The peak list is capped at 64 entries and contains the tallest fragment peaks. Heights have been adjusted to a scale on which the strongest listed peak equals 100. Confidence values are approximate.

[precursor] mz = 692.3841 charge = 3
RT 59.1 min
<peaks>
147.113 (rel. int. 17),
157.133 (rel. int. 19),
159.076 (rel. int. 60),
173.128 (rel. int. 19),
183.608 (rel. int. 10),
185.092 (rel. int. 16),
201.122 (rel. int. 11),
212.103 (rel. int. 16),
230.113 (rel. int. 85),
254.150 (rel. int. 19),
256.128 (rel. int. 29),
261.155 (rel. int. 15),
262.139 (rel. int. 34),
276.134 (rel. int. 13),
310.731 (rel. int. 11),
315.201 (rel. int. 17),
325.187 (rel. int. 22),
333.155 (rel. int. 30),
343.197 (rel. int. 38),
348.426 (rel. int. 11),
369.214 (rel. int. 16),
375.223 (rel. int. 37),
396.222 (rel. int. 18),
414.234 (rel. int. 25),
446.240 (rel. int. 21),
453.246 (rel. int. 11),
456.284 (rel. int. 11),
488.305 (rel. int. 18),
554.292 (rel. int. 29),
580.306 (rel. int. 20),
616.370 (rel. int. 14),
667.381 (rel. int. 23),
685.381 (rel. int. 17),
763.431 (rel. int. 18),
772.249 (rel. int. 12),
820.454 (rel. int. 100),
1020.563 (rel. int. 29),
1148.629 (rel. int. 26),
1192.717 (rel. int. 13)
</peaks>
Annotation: y1 at 147.11, b2 at 159.08, int SL-28 at 173.13, int SL at 201.12, b3-18 at 212.10, b3 at 230.11, y2 at 262.14, int FQ at 276.13, a4 at 315.20, b4-18 at 325.19, int GFQ at 333.16, b4 at 343.20, y3 at 375.22, b5-18 at 396.22, b5 at 414.23, int LGFQ at 446.24, b6-18 at 453.25, y4 at 488.31, b7-18 at 554.29, y5 at 616.37, b8-18 at 667.38, b8 at 685.38, y6 at 763.43, y7 at 820.45, y9 at 1020.56, y11 at 1148.63
Plausible peptides:
* SAALAGTIIEGASLGFQILDK	99%
Modified residues: none
Chemical formula: C93H155N23O30
Mass error: -0.3 ppm
Share of listed intensity explained: 79%
Order not shown by the fragments: S1-A2, G6-I8, I9-E10, G11-A12, S13-L14

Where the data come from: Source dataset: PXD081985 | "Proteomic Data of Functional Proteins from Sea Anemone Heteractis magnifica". The sample: organism: Heteractis magnifica; material: tentacle tissue. Proteins were digested with trypsin. MS2 spectra: HCD, acquired on Q Exactive.